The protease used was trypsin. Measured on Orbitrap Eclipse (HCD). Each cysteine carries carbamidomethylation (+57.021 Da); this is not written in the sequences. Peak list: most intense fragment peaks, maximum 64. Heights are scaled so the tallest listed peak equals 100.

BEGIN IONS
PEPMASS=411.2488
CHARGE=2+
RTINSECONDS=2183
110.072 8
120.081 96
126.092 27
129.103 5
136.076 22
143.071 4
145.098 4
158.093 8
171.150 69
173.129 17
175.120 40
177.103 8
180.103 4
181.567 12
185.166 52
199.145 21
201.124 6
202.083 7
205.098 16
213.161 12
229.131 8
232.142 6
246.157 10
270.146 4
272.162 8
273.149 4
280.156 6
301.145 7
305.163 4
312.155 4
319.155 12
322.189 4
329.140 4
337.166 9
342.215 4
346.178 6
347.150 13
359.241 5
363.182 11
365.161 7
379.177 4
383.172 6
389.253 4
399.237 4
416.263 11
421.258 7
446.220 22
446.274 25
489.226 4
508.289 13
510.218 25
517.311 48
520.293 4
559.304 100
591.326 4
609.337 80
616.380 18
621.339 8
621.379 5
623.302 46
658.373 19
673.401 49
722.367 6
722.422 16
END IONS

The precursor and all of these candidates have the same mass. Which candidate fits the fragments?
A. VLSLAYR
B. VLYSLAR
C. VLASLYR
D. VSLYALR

Answer B: VLYSLAR.

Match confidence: secure
Identified fragments: 175.12 (y1), 246.16 (y2), 359.24 (y3), 446.27 (y4), 609.34 (y5), 722.42 (y6), 213.16 (b2), 158.09 (y1-NH3), 229.13 (y2-NH3), 342.22 (y3-NH3), 591.33 (y5-H2O), 185.17 (a2), 272.16 (internal SLA), 136.08 (Y immonium)